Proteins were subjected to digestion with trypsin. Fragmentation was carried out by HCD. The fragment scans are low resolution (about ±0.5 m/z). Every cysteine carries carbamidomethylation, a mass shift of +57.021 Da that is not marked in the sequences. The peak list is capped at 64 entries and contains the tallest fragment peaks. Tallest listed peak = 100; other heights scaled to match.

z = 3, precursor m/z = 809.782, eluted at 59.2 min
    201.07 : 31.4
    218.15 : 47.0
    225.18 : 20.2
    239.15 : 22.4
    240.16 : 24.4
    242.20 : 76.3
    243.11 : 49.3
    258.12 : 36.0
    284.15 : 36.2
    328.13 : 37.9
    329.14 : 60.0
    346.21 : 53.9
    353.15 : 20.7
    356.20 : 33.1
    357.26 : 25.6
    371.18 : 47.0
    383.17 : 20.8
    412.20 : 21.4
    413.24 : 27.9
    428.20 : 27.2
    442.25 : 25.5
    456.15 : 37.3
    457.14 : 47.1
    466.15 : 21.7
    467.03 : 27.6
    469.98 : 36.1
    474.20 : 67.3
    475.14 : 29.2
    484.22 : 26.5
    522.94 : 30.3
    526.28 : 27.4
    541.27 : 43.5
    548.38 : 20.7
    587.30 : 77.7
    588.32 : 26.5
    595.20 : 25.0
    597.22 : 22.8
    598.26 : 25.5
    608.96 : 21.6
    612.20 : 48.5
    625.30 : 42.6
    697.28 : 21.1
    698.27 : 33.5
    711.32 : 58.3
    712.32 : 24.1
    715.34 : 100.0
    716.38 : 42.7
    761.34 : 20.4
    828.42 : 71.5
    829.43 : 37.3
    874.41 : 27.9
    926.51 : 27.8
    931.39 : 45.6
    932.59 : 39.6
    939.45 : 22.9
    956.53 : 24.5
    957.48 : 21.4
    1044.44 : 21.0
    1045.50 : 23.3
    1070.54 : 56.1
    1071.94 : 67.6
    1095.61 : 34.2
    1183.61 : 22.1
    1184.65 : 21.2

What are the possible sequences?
{"AVIQEAVYGLAELNQLQIQQAK": "99%"}

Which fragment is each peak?
y2 at 218.15 | y3 at 346.21 | y4 at 474.20 | y5 at 587.30 | y6 at 715.34 | y7 at 828.42 | y8 at 956.53 | y9 at 1070.54 | y10 at 1183.61 | b3 at 284.15 | b4 at 412.20 | b5 at 541.27 | b6 at 612.20 | b7 at 711.32 | b8 at 874.41 | b9 at 931.39 | b9++ at 466.15 | b10 at 1044.44 | y3-H2O at 328.13 | y4-H2O at 456.15 | y6-H2O at 697.28 | y8-NH3 at 939.45 | b6-NH3 at 595.20 | y4 M+1 at 475.14 | y5 M+1 at 588.32 | b7 M+1 at 712.32 | y6 M+1 at 716.38 | y7 M+1 at 829.43

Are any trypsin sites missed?
No site was missed.